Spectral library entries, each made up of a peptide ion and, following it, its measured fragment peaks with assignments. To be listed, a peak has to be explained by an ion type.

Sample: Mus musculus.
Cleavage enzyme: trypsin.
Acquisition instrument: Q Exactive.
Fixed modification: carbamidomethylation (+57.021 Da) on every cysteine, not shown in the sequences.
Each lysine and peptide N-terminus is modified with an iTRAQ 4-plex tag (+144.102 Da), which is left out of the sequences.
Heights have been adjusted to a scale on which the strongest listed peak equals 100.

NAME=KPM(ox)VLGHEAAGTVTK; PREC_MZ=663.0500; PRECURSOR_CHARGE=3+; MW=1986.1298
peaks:
[110.071, 47] <imm H>
[145.108, 29] <intact tag>
[167.093, 15] <internal GH-CO>
[195.088, 10] <internal GH>
[230.114, 5] <internal AGT>
[267.109, 8] <internal HE>
[291.215, 100] <y1>
[324.130, 8] <internal GHE>
[331.201, 12] <b3++>
[380.735, 9] <b4++>
[392.263, 54] <y2>
[417.306, 23] <b1>
[437.277, 7] <b5++>
[465.788, 7] <b6++>
[491.331, 16] <y3>
[529.291, 6] <y9++>
[534.318, 12] <b7++>
[592.379, 12] <y4>
[597.397, 9] <b3-CH4SO>
[598.840, 18] <b8++>
[631.396, 5] <y5-H2O>
[634.358, 9] <b9++>
[641.718, 5] <parent-CH4SO+++>
[649.401, 38] <y5>
[661.396, 6] <b3>
[696.466, 10] <b4-CH4SO>
[720.438, 35] <y6>
[732.471, 7] <a4>
[760.465, 8] <b4>
[773.466, 5] <y7-H2O>
[791.475, 40] <y7>
[809.549, 12] <b5-CH4SO>
[866.571, 26] <b6-CH4SO>
[873.548, 8] <b5>
[902.508, 8] <y8-H2O>
[920.518, 22] <y8>
[930.571, 17] <b6>
[1114.597, 8] <y10>
END
Posterior probability: 99%

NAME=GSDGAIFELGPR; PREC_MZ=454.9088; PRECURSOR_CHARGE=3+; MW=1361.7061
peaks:
[102.055, 7] <imm E>
[112.087, 3] <imm R-NH3>
[120.081, 89] <imm F>
[127.087, 4] <internal GP-CO>
[145.108, 25] <intact tag>
[155.082, 4] <internal GP>
[158.092, 7] <y1-NH3>
[175.119, 34] <y1>
[202.129, 3] <b1>
[249.123, 13] <internal FE-CO>
[255.145, 19] <y2-NH3>
[272.171, 8] <y2>
[277.118, 12] <internal FE>
[312.166, 21] <y3-NH3>
[329.193, 36] <y3>
[404.190, 36] <b3>
[425.251, 7] <y4-NH3>
[442.277, 51] <y4>
[461.211, 59] <b4>
[504.253, 39] <a5>
[532.248, 100] <b5>
[553.309, 9] <y5-H2O>
[571.320, 35] <y5>
[572.292, 6] <y11-H2O++>
[617.337, 6] <a6>
[645.333, 23] <b6>
[718.388, 40] <y6>
[792.399, 3] <b7>
END
Posterior probability: 99%

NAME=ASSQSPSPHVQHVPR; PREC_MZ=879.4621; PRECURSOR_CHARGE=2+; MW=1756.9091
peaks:
[110.071, 14] <imm H>
[112.087, 10] <imm R-NH3>
[145.109, 42] <intact tag>
[175.119, 31] <y1>
[188.151, 23] <a1>
[216.147, 34] <b1>
[235.119, 20] <internal PH>
[237.135, 12] <internal HV>
[255.145, 23] <y2-NH3>
[272.171, 84] <y2>
[303.179, 18] <b2>
[371.240, 14] <y3>
[372.199, 33] <b3-H2O>
[390.211, 32] <b3>
[485.271, 18] <y8++>
[490.274, 30] <a4>
[500.258, 41] <b4-H2O>
[508.298, 17] <y4>
[512.253, 20] <b9++>
[518.269, 57] <b4>
[577.306, 24] <a5>
[587.292, 27] <b5-H2O>
[605.303, 36] <b5>
[636.360, 29] <y5>
[698.374, 18] <internal PHVQHV>
[735.425, 20] <y6>
[789.387, 24] <b7>
[969.540, 51] <y8>
[1023.494, 14] <b9>
[1056.573, 18] <y9>
[1153.621, 100] <y10>
[1240.655, 36] <y11>
END
Posterior probability: 99%

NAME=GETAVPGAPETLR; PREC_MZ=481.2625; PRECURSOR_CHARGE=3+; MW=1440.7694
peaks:
[145.108, 100] <intact tag>
[158.092, 10] <y1-NH3>
[175.119, 51] <y1>
[226.119, 15] <internal PGA>
[308.176, 13] <y5++>
[331.173, 8] <b2>
[389.250, 11] <y3>
[414.210, 19] <b3-H2O>
[432.221, 25] <b3>
[475.266, 10] <a4>
[485.248, 21] <b4-H2O>
[503.259, 64] <b4>
[518.292, 11] <y4>
[598.319, 7] <y5-NH3>
[602.327, 20] <b5>
[615.346, 50] <y5>
[686.383, 8] <y6>
[743.405, 40] <y7>
[840.458, 32] <y8>
END
Posterior probability: 99%